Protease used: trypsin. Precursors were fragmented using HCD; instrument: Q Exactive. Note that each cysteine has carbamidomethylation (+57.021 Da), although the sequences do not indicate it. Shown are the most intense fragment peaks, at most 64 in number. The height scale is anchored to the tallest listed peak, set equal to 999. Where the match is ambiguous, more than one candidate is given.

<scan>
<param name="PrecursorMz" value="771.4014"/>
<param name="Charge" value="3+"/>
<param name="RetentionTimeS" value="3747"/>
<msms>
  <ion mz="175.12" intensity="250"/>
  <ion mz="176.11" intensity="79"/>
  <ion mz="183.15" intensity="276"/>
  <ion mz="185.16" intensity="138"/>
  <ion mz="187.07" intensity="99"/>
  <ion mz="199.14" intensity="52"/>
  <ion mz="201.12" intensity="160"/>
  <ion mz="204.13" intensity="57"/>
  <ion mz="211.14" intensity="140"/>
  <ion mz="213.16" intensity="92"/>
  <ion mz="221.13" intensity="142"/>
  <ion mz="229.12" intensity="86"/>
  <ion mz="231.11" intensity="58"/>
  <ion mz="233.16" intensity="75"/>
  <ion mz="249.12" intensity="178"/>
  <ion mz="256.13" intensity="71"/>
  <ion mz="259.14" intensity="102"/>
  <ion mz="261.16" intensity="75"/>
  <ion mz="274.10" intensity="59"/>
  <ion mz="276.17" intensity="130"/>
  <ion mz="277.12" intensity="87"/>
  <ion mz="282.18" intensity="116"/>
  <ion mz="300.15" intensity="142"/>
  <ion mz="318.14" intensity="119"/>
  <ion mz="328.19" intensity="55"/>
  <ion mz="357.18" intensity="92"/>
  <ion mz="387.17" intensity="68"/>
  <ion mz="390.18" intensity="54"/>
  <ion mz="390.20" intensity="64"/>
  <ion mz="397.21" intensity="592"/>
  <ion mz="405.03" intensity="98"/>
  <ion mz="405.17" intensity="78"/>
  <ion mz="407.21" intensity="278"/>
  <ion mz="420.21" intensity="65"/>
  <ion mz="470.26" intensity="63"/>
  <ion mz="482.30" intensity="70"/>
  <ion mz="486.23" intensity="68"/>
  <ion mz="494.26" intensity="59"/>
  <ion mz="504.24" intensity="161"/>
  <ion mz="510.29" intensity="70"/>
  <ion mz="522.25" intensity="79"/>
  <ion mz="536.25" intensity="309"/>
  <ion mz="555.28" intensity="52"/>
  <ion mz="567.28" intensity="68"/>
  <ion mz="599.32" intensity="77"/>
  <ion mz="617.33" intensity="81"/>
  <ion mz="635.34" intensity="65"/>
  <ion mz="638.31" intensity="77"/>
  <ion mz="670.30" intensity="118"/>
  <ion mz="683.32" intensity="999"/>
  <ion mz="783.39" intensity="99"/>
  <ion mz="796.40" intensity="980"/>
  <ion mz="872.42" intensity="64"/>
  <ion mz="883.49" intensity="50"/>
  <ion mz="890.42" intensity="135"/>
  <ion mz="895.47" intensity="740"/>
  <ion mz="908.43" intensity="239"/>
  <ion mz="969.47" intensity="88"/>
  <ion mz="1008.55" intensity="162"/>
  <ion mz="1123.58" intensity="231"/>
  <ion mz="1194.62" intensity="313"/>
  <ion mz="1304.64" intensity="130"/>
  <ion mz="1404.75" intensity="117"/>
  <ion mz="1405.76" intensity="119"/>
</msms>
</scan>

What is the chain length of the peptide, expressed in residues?
Length: 21 residues.

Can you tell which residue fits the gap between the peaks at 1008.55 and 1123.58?
It works out to 115.03, which fits aspartate (D) (residue mass 115.03).

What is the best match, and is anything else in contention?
{"FTSSVLSGEPIADIVLFEMTR": "99%"}

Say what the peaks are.
175.12 → y1
183.15 → internal-PI-CO
185.16 → internal-VL-CO
187.07 → internal-GE
201.12 → internal-LS
211.14 → internal-PI
213.16 → internal-VL
221.13 → a2
229.12 → internal-DI
231.11 → b2-H2O
233.16 → internal-LF-CO
249.12 → b2
259.14 → y2-NH3
261.16 → internal-LF
274.10 → internal-SGE
276.17 → y2
277.12 → internal-FE
282.18 → internal-PIA
300.15 → internal-IAD
318.14 → b3-H2O
328.19 → internal-DIV
390.18 → y3-NH3
390.20 → internal-LFE
397.21 → internal-GEPI
405.17 → b4-H2O
407.21 → y3
494.26 → a5
504.24 → b5-H2O
510.29 → internal-PIADI
522.25 → b5
536.25 → y4
617.33 → b6-H2O
635.34 → b6
683.32 → y5
796.40 → y6
890.42 → b9-H2O
895.47 → y7
908.43 → b9
1008.55 → y8
1123.58 → y9
1194.62 → y10
1304.64 → b13
1404.75 → y12
1405.76 → y12 M+1